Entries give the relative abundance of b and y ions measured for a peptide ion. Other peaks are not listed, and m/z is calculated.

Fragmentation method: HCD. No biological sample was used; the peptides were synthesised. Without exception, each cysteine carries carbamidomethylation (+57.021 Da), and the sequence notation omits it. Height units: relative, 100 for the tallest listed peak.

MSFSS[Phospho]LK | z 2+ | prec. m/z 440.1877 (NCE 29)
147.11	100	y1
219.08	38	b2
260.20	50	y2
661.30	34	y5
748.33	88	y6

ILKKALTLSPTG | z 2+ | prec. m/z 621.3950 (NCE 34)
177.09	12	y2
227.18	7	b2
274.14	100	y3
355.27	1	b3
361.17	18	y4
441.31	3	b8++
483.37	2	b4
484.83	2	b9++
508.31	2	y10++
533.36	4	b10++
554.40	5	b5
564.85	2	y11++
583.88	1	b11++
667.49	6	b6
768.53	5	b7
881.62	6	b8
887.52	2	y9
968.65	17	b9
1015.61	4	y10

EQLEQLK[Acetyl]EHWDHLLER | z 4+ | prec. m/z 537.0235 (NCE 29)
175.12	14	y1
258.11	36	b2
265.67	3	y4++
304.16	8	y2
334.20	18	y5++
371.19	18	b3
391.71	6	y6++
417.25	37	y3
468.91	37	y10+++
484.75	17	y7++
506.60	88	y11+++
530.33	27	y4
549.29	42	y12+++
553.28	40	y8++
592.30	39	y13+++
617.80	46	y9++
630.00	74	y14+++
667.39	20	y5
702.85	96	y10++
759.40	100	y11++
782.42	12	y6
823.43	60	y12++
887.95	24	y13++
968.49	12	y7
1105.55	3	y8

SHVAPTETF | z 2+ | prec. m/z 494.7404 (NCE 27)
166.09	100	y1
225.10	15	b2
267.13	43	y2
324.17	17	b3
395.20	41	b4
412.20	12	b8++
593.30	8	b6
722.35	50	b7
823.39	24	b8

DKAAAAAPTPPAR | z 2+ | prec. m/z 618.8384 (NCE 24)
175.12	2	y1
244.13	17	b2
315.17	15	b3
343.21	1	y3
386.20	20	b4
440.26	11	y4
457.24	27	b5
528.28	26	b6
541.31	2	y5
561.32	13	y12++
599.31	63	b7
638.36	100	y6
709.40	42	y7
780.44	45	y8
797.42	6	b9
851.47	32	y9
922.51	29	y10
993.55	30	y11
1062.56	1	b12

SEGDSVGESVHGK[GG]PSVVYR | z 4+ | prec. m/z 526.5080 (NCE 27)
175.12	2	y1
217.08	26	b2
274.10	3	b3
338.18	4	y2
360.71	8	y6++
389.13	3	b4
437.25	14	y3
476.16	4	b5
510.29	5	y8++
536.32	5	y4
543.29	3	y14+++
572.30	2	y15+++
578.81	9	y9++
623.35	3	y5
628.35	3	y10++
629.65	2	y17+++
671.86	13	y11++
720.40	15	y6
736.39	11	y12++
764.90	100	y13++
814.43	11	y14++
857.95	8	y15++
1019.56	4	y8

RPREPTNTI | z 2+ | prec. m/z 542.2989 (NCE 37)
132.10	25	y1
233.15	46	y2
254.16	31	b2
270.16	19	b4++
318.68	4	b5++
347.19	17	y3
369.21	17	b6++
410.26	38	b3
426.23	46	b7++
464.25	12	y8++
476.75	60	b8++
539.30	10	b4
545.29	29	y5
737.41	10	b6
830.44	12	y7
851.45	12	b7
927.49	100	y8

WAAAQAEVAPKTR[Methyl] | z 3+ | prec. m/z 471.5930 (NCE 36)
189.13	22	y1
258.12	21	b2
258.17	29	y4++
290.18	8	y2
293.69	10	y5++
343.22	4	y6++
400.20	8	b4
407.74	3	y7++
418.28	12	y3
443.26	8	y8++
515.33	100	y4
542.81	6	y10++
578.33	3	y11++
586.37	79	y5
685.44	67	y6
814.48	55	y7
885.52	69	y8
1013.57	10	y9

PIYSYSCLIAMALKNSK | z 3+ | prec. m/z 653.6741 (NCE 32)
147.11	8	y1
211.14	53	b2
234.14	6	y2
295.19	1	y5++
330.71	4	y6++
348.19	23	y3
374.21	12	b3
396.23	9	y7++
431.74	15	y8++
461.24	9	b4
476.28	22	y4
488.29	6	y9++
589.37	24	y5
624.30	8	b5
624.84	5	y11++
660.40	42	y6
668.36	18	y12++
711.33	6	b6
749.89	20	y13++
791.44	48	y7
793.41	33	y14++
862.48	100	y8
871.37	22	b7
874.94	71	y15++
931.48	15	y16++
975.57	39	y9
984.45	25	b8
1088.65	13	y10
1097.53	5	b9
1168.57	4	b10
1248.68	8	y11
1335.71	9	y12
1498.78	2	y13

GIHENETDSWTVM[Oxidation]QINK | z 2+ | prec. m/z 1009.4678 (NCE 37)
147.11	14	y1
261.16	64	y2
308.17	100	b3
374.24	21	y3
437.21	35	b4
502.30	13	y4
551.26	18	b5
635.77	4	b11++
649.33	17	y5
680.30	19	b6
748.40	5	y6
781.35	6	b7
849.45	5	y7
896.37	20	b8
924.42	4	y15++
983.41	15	b9
1035.53	3	y8
1122.56	3	y9
1169.49	14	b10
1270.53	9	b11
1369.60	8	b12

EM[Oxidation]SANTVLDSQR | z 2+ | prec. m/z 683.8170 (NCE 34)
175.12	38	y1
277.09	22	b2
303.18	6	y2
364.12	7	b3
390.21	86	y3
505.24	46	y4
618.32	100	y5
717.39	62	y6
818.44	63	y7
932.48	70	y8
1003.52	26	y9
1090.55	68	y10

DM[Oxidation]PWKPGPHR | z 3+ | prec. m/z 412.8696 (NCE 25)
175.12	4	y1
263.07	18	b2
282.16	5	y5++
346.20	7	y6++
409.23	2	y3
439.24	5	y7++
466.25	3	y4
487.77	100	y8++
563.30	54	y5
691.40	13	y6
877.48	3	y7